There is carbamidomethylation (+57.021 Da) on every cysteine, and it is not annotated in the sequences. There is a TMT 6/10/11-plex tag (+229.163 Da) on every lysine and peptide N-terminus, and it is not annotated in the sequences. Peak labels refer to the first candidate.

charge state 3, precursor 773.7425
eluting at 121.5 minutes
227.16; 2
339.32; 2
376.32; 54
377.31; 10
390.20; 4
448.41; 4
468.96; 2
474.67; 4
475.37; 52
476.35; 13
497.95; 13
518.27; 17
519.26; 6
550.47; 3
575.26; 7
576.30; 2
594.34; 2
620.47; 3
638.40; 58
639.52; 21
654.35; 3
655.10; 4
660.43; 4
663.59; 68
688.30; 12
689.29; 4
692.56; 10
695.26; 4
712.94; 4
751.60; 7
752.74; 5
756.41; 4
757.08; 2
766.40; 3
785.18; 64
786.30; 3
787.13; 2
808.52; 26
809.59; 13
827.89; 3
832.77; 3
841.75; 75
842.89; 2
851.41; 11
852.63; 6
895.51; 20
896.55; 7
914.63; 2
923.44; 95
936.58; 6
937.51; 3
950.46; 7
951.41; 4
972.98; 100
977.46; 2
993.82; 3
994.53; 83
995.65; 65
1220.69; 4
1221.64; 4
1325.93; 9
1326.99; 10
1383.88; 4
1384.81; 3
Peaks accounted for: 376.32 is y(1) +K, 475.37 is y(2) +V, 638.40 is y(3) +Y, 751.60 is y(4) +L, 808.52 is y(5) +G, 936.58 is y(6) +Q, 468.96 is y(6)++, 550.47 is y(7)++ +Y, 1325.93 is y(9) +PE, 663.59 is y(9)++, 712.94 is y(10)++ +V, 594.34 is b(3) +GCF, 695.26 is b(4) +T, 766.40 is b(5) +A, 895.51 is b(6) +E, 994.53 is b(7) +V, 497.95 is b(7)++, 1220.69 is b(9) +PE, 692.56 is b(10)++ +Y, 756.41 is b(11)++ +Q, 785.18 is b(12)++ +G, 841.75 is b(13)++ +L, 620.47 is y(3)-H2O, 377.31 is y(1) isotope, 476.35 is y(2) isotope, 639.52 is y(3) isotope, 809.59 is y(5) isotope, 896.55 is b(6) isotope, 937.51 is y(6) isotope, 995.65 is b(7) isotope, 1221.64 is b(9) isotope
Possible identities:
- GCFTAEVPEYQGLYVK: 99%
Modified residues: only the fixed ones; Formula: C101[13C]8H165N21[15N]2O30S; Explained intensity: 67%; Backbone bonds with an ion: 12 of 15; Species: Paratrimastix pyriformis; Measured neutral mass: 2318.206 Da; Residues the ladder does not order: G1-F3, P8-E9

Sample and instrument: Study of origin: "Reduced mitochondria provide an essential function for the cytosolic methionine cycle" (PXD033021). The sample is from Paratrimastix pyriformis. Conditions of this sample: material: cells; tmt channels: differential centrifugation subcellular fractions (LOPIT). Proteolysis: trypsin. Acquisition details: instrument Orbitrap Fusion, fragmentation CID. Fragment masses are of low resolution, good to about 0.5 m/z.